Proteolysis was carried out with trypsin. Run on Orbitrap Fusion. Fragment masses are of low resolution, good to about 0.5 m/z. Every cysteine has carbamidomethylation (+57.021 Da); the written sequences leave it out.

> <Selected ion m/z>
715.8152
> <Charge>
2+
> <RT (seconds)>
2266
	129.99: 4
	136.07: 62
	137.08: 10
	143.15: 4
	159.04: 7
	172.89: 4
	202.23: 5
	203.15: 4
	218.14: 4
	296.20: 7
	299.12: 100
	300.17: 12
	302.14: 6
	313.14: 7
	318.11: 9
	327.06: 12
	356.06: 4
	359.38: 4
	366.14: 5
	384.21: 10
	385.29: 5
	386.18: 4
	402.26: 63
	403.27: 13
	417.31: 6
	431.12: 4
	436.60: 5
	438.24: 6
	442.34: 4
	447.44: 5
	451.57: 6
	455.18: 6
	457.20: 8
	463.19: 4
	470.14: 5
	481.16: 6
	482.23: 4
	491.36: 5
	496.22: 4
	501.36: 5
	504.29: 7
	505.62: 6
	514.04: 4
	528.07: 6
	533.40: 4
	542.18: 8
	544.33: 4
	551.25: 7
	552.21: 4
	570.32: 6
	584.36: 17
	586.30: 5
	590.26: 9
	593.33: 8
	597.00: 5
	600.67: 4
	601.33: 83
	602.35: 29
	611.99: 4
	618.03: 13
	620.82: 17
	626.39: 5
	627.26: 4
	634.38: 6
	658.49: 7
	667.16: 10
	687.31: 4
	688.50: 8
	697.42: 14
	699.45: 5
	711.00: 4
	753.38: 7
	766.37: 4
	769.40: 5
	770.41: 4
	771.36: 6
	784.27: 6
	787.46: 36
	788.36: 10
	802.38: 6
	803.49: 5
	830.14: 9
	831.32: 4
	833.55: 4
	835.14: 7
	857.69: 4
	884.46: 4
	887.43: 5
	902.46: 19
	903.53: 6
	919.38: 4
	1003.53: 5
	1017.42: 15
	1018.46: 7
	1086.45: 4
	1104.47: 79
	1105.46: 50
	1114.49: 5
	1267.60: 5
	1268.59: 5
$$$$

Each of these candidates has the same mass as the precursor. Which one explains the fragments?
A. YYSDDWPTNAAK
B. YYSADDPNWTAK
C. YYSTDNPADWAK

Candidate A.

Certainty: 99%
Fragment annotation: Imm-W 159.04 | y2 218.14 | a2 299.12 | b2 327.06 | y5 504.29 | y6-NH3 584.36 | y6 601.33 | y6 isotope 602.35 | y7-H2O 769.40 | y7 787.46 | y7 isotope 788.36 | y8-H2O 884.46 | y8 902.46 | y8 isotope 903.53 | y9 1017.42 | y9 isotope 1018.46 | y10-H2O 1086.45 | y10 1104.47 | y10 isotope 1105.46